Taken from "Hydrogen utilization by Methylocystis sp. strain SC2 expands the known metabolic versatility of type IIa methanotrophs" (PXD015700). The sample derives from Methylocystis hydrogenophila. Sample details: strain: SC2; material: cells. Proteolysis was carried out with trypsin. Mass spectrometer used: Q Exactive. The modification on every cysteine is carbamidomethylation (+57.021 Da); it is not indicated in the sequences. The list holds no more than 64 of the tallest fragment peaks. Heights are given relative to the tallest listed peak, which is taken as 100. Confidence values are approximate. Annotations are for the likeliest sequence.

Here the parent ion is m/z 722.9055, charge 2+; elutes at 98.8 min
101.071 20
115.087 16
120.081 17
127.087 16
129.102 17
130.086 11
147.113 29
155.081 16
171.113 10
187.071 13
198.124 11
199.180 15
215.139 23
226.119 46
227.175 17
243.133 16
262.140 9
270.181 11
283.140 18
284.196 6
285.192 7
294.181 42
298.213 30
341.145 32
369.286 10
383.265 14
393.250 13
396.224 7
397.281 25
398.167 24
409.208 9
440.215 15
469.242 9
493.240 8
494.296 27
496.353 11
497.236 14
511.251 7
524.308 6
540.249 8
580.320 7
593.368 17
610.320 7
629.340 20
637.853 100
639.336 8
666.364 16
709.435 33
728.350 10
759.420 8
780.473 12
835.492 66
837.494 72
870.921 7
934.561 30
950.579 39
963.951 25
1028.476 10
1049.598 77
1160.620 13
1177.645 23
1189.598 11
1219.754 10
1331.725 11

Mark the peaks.
147.113 y1 +K, 294.181 y2 +F, 393.250 y3 +V, 593.368 y5 +IS, 835.492 y7 +LE, 934.561 y8 +V, 1049.598 y9 +D, 1177.645 y10 +Q, 637.853 y11++ +P, 1331.725 y12 +G, 666.364 y12++, 171.113 b2 +IG, 396.224 b4 +PQ, 511.251 b5 +D, 610.320 b6 +V, 129.102 y1-H2O, 130.086 y1-NH3, 1160.620 y10-NH3, 580.320 y10-H2O++, 629.340 y11-NH3++, 493.240 b5-H2O, 127.087 internal GP-CO, 155.081 internal GP, 198.124 internal PQ-CO, 215.139 internal LE-CO, 226.119 internal PQ, 243.133 internal LE, 283.140 internal GPQ, 341.145 internal PQD, 398.167 internal GPQD, 440.215 internal PQDV, 101.071 Imm-Q, 120.081 Imm-F

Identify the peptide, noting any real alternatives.
IGPQDVLEISVFK
Estimated confidence: 99%

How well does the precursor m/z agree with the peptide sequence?
The error is -0.6 ppm relative to the theoretical m/z of 722.9059.

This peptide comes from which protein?
Polysaccharide export protein (LMG27198_01400, A0A9W6LQ41, Methylocystis echinoides), residues 76 to 88.